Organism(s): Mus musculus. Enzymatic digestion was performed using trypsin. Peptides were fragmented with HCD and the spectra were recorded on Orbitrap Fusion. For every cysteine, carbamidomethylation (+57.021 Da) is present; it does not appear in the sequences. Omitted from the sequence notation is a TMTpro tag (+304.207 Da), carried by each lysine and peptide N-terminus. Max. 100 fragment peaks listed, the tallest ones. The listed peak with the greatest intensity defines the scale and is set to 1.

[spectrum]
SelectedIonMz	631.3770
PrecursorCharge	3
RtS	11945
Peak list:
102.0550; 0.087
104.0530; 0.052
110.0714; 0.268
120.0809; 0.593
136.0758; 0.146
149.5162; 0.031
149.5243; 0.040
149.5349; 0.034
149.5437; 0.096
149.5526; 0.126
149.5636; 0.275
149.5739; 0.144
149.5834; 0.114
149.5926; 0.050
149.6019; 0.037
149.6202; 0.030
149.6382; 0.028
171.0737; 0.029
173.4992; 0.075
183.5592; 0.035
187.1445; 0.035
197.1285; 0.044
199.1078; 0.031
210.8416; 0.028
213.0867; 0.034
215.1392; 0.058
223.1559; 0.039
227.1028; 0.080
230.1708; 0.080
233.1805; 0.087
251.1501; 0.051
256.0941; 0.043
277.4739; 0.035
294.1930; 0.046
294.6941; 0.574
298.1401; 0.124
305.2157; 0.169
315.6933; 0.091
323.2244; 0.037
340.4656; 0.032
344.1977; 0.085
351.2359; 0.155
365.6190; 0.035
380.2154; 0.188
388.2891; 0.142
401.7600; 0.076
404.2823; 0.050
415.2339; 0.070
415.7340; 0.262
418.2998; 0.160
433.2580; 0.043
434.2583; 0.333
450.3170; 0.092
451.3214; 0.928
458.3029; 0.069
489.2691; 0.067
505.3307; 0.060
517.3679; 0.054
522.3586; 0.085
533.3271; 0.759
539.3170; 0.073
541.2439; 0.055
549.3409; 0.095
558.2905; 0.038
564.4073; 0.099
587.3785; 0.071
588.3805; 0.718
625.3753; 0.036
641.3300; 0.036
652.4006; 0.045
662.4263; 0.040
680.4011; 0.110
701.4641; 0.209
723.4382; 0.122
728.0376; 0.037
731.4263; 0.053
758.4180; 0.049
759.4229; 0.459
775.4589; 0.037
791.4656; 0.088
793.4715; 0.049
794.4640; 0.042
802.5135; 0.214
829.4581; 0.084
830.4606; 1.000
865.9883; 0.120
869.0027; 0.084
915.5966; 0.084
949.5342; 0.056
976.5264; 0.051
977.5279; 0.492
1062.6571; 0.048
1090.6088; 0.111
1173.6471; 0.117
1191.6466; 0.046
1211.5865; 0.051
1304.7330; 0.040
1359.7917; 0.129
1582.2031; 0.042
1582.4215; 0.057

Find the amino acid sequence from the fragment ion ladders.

The precursor is at m/z 631.3770, its charge is 3+, and its neutral mass is 1891.109 Da.

y ions read from the C-terminal end; the starting point is water plus a proton (19.018):
y1 451.3214: +432.3036 = K(+304.21)
y2 588.3805: +137.0591 = H
y3 701.4641: +113.0836 = L/I
y4 802.5135: +101.0494 = T
y5 915.5966: +113.0831 = L/I
y6 1062.6571: +147.0605 = F
y 1359.7917: +297.1346 = a stretch that the mass alone does not identify
Subtract the last y ion from the whole peptide (MH+): 532.32 = maybe D + L/I, or E + V, after taking off the terminal +304.21; order not shown

b ladder, starting at 1.007 for a proton, read from the N-terminus:
b1 434.2583: +433.2510 = E with the terminal +304.21
b2 533.3271: +99.0688 = V
b4 759.4229: +226.0958 = maybe E + P; order not shown
b5 830.4606: +71.0377 = A
b6 977.5279: +147.0673 = F
b7 1090.6088: +113.0809 = L/I

Sequence with mass gaps: EV(226.0958 Da)AFLTLHK. Any L could be I.

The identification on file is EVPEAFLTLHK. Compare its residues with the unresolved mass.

PE accounts for the 226.0958 gap (calc. 226.095).
Calculated mass 1891.106 Da; observed 1891.109 Da.

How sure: 99%
Labelled peaks: 451.3214 = y1; 588.3805 = y2; 294.6941 = y2(2+); 701.4641 = y3; 351.2359 = y3(2+); 802.5135 = y4; 401.7600 = y4(2+); 915.5966 = y5; 458.3029 = y5(2+); 1062.6571 = y6; 1359.7917 = y9; 680.4011 = y9(2+); 434.2583 = b1; 533.3271 = b2; 759.4229 = b4; 830.4606 = b5; 977.5279 = b6; 1090.6088 = b7; 1173.6471 = b8-18; 505.3307 = a2; 731.4263 = a4; 949.5342 = a6; 625.3753 = prec-18(3+); 187.1445 = int(LT-28); 197.1285 = int(VP); 199.1078 = int(PE-28); 215.1392 = int(LT); 223.1559 = int(LH-28); 227.1028 = int(PE); 251.1501 = int(LH); 298.1401 = int(PEA); 558.2905 = int(PEAFL); 102.0550 = Imm-E; 110.0714 = Imm-H; 120.0809 = Imm-F; 305.2157 = whole tag